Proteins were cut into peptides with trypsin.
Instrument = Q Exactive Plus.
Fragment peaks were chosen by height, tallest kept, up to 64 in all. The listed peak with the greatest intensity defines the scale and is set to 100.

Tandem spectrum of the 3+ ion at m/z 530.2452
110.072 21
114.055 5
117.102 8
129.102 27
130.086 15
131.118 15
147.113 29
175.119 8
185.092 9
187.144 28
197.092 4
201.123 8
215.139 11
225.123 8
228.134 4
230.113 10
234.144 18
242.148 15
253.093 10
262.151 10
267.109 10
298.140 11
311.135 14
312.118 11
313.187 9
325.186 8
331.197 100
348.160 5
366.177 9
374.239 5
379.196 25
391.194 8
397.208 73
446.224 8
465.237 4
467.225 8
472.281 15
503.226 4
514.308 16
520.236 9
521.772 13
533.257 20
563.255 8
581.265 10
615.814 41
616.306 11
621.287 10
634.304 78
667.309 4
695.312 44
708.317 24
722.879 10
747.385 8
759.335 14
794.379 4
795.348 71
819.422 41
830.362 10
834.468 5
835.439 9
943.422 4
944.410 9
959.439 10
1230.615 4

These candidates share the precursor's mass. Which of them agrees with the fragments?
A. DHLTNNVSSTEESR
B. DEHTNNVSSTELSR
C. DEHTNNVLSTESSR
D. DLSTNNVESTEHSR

Answer: A, DHLTNNVSSTEESR.

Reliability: high, 99%
Explained peaks: y1 (175.12), y2 (262.15), y3 (391.19), y4 (520.24), y5 (621.29), y6 (708.32), y7 (795.35), b2 (253.09), b3 (366.18), b4 (467.23), b5 (581.27), b6 (695.31), b6²⁺ (348.16), b7 (794.38), b5-H2O (563.26), immonium H (110.07)